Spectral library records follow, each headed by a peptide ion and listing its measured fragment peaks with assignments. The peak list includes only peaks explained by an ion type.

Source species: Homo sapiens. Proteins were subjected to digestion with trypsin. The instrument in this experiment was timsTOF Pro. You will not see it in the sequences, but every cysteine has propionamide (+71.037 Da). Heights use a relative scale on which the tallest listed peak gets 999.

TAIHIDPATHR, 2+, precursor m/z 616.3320
[251.1532,90] (int IH)
[366.1784,72] (int HID)
[395.2434,134] (a4)
[397.2067,35] (int IDPA)
[423.2371,261] (b4)
[473.7516,455] (y8++)
[479.2642,42] (int IHID)
[484.2696,44] (y4)
[521.2873,38] (y9-H2O++)
[530.2884,90] (y9++)
[530.7897,108] (y9++ isotope)
[536.3246,69] (b5)
[564.2935,58] (y5-NH3)
[565.8095,51] (y10++)
[566.3104,60] (y10++ isotope)
[581.3167,999] (y5)
[607.3177,48] (precursor-H2O++)
[607.8190,131] (precursor-NH3++)
[651.3493,204] (b6)
[679.3137,49] (y6-NH3)
[696.3431,502] (y6)
[809.4272,377] (y7)
[929.4590,41] (y8-NH3)
[946.4903,194] (y8)
Estimated confidence: secure, 99%